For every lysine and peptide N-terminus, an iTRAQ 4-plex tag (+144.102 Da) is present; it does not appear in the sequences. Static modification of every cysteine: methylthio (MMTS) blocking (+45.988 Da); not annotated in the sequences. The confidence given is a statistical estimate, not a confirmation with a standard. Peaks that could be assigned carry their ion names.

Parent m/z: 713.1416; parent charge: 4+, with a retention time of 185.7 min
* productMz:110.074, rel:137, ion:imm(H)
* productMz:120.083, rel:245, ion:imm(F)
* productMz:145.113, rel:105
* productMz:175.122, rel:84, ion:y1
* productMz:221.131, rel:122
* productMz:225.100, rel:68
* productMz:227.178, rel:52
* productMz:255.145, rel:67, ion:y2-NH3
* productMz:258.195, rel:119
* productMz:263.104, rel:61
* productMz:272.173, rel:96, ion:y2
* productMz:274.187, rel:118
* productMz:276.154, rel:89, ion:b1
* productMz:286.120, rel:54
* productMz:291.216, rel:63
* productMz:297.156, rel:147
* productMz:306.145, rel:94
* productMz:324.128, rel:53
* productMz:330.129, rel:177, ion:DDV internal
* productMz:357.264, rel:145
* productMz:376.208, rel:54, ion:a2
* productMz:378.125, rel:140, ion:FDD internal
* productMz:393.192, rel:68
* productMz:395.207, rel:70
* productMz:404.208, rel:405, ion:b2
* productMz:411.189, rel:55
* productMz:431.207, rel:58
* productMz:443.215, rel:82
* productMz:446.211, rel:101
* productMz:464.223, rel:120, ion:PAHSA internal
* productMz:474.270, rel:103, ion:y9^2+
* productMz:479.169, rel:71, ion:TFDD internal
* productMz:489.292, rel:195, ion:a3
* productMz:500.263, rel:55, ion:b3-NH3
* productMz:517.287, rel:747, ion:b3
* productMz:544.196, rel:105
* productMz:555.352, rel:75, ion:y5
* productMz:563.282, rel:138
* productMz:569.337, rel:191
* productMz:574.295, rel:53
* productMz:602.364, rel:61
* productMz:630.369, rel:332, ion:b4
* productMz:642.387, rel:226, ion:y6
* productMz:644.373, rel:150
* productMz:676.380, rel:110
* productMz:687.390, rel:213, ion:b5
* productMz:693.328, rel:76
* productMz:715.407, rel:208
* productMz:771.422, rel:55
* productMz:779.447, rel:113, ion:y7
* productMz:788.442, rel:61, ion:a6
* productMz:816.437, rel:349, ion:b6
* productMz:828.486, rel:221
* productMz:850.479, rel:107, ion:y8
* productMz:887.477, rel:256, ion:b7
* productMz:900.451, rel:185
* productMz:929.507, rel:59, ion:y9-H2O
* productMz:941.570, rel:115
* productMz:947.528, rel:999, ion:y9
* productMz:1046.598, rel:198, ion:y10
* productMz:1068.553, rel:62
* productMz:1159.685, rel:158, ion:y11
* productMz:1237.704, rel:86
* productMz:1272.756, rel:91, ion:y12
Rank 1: MQLIGEALTFDDVLLVPAHSAVLPR (confidence 99%)
Modifications: only the fixed ones
Calculated mass: 2848.5643 Da
Error: -9.5 ppm
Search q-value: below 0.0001
Species: Acidithiobacillus ferrooxidans
Precursor neutral mass: 2848.537 Da

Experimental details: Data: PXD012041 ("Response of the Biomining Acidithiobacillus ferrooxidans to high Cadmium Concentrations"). The sample derives from Acidithiobacillus ferrooxidans ATCC 53993. Experimental condition: strain: ATCC 53993; material: cells; itraq mix: control (114), adapted to 100 mM CdSO4 (115), 60 min shock in 75 mM CdSO4 (116). Proteins were digested with trypsin. Instrument used: TripleTOF 5600.